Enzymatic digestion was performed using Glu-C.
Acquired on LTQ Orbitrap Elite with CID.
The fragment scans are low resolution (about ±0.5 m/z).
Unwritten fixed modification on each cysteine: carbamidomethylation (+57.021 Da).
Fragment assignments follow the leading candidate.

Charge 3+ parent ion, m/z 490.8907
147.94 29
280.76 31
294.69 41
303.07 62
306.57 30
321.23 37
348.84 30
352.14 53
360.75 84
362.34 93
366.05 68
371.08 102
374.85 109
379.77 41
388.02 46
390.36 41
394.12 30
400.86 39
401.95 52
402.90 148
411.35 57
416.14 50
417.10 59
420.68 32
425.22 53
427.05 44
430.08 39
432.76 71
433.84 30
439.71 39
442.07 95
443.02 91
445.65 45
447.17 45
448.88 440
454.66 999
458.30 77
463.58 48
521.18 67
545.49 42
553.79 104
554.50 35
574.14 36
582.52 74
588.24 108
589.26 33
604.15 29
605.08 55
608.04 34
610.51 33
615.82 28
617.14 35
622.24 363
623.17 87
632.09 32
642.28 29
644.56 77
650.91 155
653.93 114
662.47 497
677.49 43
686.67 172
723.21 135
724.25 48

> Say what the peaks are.
147.94 is y1+ +E, 521.18 is y4+ +RGC, 622.24 is y5+ +T, 723.21 is y6+ +T, 362.34 is y6++, 650.91 is y10++, 686.67 is y11++ +A, 588.24 is b5+, 374.85 is b6++ +C, 553.79 is b9++ +TTR, 662.47 is b11++ +GC, 442.07 is y7++ or b11+++, 589.26 is b5+ 13C, 623.17 is y5+ 13C, 724.25 is y6+ 13C

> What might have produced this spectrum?
VARFNCTTRGCE
Posterior probability: 0.99
Next best: none close

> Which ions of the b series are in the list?
b5, b6, b9 and b11.

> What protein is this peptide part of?
Uba3-binding protein but2 (but2, P87167), residues 329 to 340.